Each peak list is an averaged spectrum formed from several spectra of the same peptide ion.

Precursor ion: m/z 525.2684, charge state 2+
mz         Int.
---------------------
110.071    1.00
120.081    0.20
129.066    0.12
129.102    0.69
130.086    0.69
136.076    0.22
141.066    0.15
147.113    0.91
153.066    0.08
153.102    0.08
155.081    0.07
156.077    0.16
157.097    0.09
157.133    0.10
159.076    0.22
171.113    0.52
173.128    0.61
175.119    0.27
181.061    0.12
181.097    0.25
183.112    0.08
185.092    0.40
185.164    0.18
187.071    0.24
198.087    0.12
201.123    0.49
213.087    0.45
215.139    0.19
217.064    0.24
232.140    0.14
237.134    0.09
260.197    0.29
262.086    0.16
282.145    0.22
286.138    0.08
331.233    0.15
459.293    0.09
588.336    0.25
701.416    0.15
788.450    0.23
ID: M[Oxidation]NSIEQALK (confidence 0.99)
Molecular formula: C43H76N12O16S
Calculated mass: 1048.5223 Da
Share of listed intensity explained: 34%
Protein: ECA polysaccharide chain length modulation protein (wzzE, P0AG00)
Order not fixed by the main ion series: M1-N2
Peak assignments:
129.102  y1-H2O
130.086  y1-NH3
147.113  y1
198.087  b2-CH4SO
260.197  y2
262.086  b2
331.233  y3
459.293  y4
588.336  y5
701.416  y6
788.450  y7

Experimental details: The sample was sourced from Escherichia coli. The peptide ions were fragmented by HCD.